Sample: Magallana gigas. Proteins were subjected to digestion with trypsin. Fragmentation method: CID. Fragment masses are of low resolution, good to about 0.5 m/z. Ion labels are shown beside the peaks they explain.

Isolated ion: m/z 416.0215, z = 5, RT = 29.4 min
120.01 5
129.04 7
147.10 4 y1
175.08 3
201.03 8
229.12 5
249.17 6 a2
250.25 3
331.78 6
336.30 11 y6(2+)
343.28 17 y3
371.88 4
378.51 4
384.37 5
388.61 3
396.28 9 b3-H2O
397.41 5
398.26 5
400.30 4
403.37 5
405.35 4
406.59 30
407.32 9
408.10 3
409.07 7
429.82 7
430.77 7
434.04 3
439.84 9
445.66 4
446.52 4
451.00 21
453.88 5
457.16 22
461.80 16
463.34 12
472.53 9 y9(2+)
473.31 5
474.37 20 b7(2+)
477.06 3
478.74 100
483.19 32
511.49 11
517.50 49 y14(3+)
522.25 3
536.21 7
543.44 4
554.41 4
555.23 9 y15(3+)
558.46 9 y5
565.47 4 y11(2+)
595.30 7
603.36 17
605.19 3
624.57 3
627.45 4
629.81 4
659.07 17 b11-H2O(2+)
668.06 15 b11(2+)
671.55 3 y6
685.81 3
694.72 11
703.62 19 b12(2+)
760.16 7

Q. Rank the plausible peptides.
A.
- FEHIYEKGENSALSKPVK, 99%

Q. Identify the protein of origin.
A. Alpha-mannosidase (A0A8W8ILW0), residues 921 to 938; the same sequence is also encoded elsewhere (other genes: 1).

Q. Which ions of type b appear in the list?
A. b7, b11 and b12.

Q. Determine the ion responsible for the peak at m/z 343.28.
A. The peak at m/z 343.28 is y3: the last 3 residues (PVK), charge 1+.